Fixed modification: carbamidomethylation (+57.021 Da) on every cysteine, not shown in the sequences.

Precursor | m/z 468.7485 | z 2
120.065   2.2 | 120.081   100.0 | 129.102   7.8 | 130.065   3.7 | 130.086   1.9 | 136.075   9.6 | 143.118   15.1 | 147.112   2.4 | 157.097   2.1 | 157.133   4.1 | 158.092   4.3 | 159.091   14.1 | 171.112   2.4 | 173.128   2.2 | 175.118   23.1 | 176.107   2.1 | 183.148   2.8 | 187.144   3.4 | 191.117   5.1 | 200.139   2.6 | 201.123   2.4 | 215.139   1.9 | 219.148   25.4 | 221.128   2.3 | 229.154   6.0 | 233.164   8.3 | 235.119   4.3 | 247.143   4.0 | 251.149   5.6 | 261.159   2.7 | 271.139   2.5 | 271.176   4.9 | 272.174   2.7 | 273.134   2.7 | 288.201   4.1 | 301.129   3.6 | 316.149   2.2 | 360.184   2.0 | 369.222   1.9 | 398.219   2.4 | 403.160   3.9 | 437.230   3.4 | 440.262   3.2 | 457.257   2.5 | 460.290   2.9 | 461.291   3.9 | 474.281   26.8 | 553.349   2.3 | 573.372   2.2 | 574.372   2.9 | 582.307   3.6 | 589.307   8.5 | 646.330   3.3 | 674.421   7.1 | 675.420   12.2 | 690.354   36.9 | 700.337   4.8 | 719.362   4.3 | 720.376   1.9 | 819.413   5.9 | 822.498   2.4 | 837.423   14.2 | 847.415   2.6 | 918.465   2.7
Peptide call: VFTDWLR
Est. probability: 0.99
PTMs: none; Formula: C45H65N11O11; Theoretical neutral mass: 935.4865 Da; Precursor error: -4.3 ppm; Cleavages seen: 6 of 6; Source protein: Integrator complex assembly factor BRAT1 (Brat1, Q8C3R1); Protein positions: 616-622; Order not fixed by the main ion series: none
Assigned peaks:
- imm F, 120.081
- y1-NH3, 158.092
- imm W, 159.091
- y1, 175.118
- a2, 219.148
- b2, 247.143
- y2-NH3, 271.176
- y2, 288.201
- int. TDW, 403.160
- y3-NH3, 457.257
- y3, 474.281
- y4, 589.307
- y5, 690.354
- y6-H2O, 819.413
- y6, 837.423

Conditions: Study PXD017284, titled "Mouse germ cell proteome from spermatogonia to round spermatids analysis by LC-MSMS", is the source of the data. The material is from Mus musculus. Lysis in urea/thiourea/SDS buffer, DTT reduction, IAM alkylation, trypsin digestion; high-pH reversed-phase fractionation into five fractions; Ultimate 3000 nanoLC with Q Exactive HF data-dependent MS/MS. Sample details: material: male germ cells; fraction: fraction 5. Proteolysis: trypsin. Fragmentation: HCD; instrument: Q Exactive HF.